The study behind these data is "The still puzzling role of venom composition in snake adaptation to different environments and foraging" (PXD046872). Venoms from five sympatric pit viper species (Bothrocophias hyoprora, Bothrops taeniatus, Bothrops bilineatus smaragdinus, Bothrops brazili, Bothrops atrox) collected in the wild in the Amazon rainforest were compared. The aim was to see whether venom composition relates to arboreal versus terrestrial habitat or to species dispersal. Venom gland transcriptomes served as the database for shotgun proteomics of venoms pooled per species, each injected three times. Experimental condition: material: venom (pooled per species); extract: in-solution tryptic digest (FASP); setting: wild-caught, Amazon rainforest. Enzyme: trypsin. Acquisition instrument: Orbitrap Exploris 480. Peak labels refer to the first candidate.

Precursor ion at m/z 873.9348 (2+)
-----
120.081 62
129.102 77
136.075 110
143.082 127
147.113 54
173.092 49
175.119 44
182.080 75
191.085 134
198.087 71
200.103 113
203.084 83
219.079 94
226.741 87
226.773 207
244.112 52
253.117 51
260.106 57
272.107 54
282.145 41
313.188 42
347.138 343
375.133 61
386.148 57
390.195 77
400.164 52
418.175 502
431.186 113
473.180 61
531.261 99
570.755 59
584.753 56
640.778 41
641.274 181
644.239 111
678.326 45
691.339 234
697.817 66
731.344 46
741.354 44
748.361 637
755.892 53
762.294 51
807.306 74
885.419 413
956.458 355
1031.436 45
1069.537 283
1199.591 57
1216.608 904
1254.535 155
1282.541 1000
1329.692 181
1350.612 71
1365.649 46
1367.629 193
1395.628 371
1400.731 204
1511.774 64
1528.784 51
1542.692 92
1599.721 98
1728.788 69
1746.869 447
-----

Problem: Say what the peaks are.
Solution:
1216.608	y11
748.361	y7
418.175	b4
1746.869	precursor
885.419	y8
956.458	y9
347.138	b3
1069.537	y10
691.339	y6
1400.731	y13
1329.692	y12
191.085	a2
200.103	internal QA
531.261	b5
219.079	b2
129.102	y1-H2O
390.195	y3
1511.774	y14-NH3
120.081	imm F
260.106	internal MQ
1199.591	y11-NH3
147.113	y1
755.892	y14-H2O++
400.164	b4-H2O
1528.784	y14
678.326	b6
313.188	internal QAI

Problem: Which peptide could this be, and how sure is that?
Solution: SMQAIFLAHGPGFNEK
Assignment confidence: high
Could also be: nothing close